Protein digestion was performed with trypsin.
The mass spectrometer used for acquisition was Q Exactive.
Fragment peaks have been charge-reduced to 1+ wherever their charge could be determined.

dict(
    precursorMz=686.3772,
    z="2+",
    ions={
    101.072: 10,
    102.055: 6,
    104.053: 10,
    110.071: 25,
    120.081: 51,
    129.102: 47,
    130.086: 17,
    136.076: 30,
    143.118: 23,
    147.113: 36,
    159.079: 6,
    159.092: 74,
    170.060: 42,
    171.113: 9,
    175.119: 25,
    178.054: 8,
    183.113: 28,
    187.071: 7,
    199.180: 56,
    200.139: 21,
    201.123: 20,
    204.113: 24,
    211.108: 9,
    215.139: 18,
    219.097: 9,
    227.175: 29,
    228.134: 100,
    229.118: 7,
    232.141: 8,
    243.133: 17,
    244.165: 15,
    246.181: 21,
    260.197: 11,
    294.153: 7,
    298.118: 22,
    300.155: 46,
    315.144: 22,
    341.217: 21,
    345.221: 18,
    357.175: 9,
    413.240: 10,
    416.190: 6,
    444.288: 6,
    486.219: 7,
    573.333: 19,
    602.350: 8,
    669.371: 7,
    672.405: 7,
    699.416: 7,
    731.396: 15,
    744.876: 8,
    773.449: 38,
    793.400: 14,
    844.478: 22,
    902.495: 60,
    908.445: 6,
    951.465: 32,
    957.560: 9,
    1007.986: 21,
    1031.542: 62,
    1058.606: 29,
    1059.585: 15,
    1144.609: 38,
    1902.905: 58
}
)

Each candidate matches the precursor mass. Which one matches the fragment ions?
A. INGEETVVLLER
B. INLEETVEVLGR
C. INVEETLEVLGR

Option B: INLEETVEVLGR. Matches (b and y ions) = 3 for A, 12 for B and 7 for C.

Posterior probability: 99%
Ion assignments:
102.055: Imm-E
175.119: y1
200.139: a2
211.108: b2-17
228.134: b2
232.141: y2
341.217: b3
345.221: y3
357.175: int(NLE)
444.288: y4
486.219: int(NLEE)
573.333: y5
672.405: y6
773.449: y7
902.495: y8
1031.542: y9
1144.609: y10